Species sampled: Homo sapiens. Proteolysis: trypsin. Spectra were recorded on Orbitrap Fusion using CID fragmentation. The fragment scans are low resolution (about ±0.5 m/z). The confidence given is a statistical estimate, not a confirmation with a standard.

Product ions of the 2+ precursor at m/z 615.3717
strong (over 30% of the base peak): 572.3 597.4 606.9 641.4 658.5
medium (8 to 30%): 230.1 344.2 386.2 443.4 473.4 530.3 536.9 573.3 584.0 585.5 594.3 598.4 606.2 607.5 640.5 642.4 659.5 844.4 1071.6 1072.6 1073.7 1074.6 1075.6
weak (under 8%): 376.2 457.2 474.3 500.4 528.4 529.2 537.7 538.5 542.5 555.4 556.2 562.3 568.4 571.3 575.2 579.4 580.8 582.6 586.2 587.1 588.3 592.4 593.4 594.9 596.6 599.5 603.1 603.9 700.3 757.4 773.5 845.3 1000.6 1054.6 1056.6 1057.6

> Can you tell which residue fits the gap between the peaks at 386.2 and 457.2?
Peak-to-peak difference 71.0; matches alanine (A), residue mass 71.0.

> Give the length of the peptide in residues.
Residues: 7.

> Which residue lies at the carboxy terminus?
That is lysine (K).

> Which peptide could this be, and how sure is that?
(tmt)-RADQGPK(tmt) - high

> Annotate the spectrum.
376.2 = y1, 386.2 = b1, 457.2 = b2, 473.4 = y2, 530.3 = y3, 555.4 = b3-NH3, 572.3 = b3, 573.3 = b3 M+1, 606.2 = p-H2O++, 641.4 = y4-NH3, 642.4 = y4-NH3 M+1, 658.5 = y4, 659.5 = y4 M+1, 700.3 = b4, 757.4 = b5, 773.5 = y5, 844.4 = y6, 845.3 = y6 M+1

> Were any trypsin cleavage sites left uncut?
The peptide has 1, after R1.